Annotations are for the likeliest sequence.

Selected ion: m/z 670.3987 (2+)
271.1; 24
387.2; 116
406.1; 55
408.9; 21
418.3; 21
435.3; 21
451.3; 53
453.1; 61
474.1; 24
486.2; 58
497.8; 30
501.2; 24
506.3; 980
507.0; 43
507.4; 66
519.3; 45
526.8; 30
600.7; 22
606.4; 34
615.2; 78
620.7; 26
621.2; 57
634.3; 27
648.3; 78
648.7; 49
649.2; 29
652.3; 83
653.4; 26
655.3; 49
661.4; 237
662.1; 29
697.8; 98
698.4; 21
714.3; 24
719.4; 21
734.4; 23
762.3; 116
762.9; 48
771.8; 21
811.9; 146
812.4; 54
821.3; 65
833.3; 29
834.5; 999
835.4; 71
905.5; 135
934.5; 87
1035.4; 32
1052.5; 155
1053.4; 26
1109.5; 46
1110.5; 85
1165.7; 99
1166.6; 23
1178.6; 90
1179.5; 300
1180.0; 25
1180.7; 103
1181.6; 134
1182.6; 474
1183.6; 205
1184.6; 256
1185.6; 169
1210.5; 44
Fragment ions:
435.3  y3 +FIR
506.3  y4 +A
621.2  y5 +D
734.4  y6 +L
934.5  y8 +LS
406.1  b1 +[+304.2071]-T
519.3  b2 +L
606.4  b3 +S
719.4  b4 +L
834.5  b5 +D
905.5  b6 +A
1052.5  b7 +F
1165.7  b8 +I
271.1  y2-NH3
418.3  y3-NH3
501.2  b2-H2O
661.4  precursor-H2O^2
835.4  b5 iso1
1053.4  b7 iso1
1166.6  b8 iso1
Suggested sequence: [+304.2071]-TLSLDAFIR [0.99]
Elemental formula: C55[13C]7H103N13[15N]2O17 | Monoisotopic mass: 1338.7832 Da | Precursor error: -0.3 ppm | Intensity explained: 47% | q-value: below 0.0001 | Taxon: Streptomyces formicae | Measured neutral mass: 1338.783 Da

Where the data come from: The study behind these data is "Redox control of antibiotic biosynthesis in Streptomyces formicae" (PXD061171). The biological material was derived from Streptomyces formicae. Recorded for this sample: material: whole-cell biomass; medium: SFM agar; time: 5 days growth. Proteins were subjected to digestion with trypsin. Data were collected with CID fragmentation on Orbitrap Eclipse. MS2 resolution: low (0.5 m/z tolerance).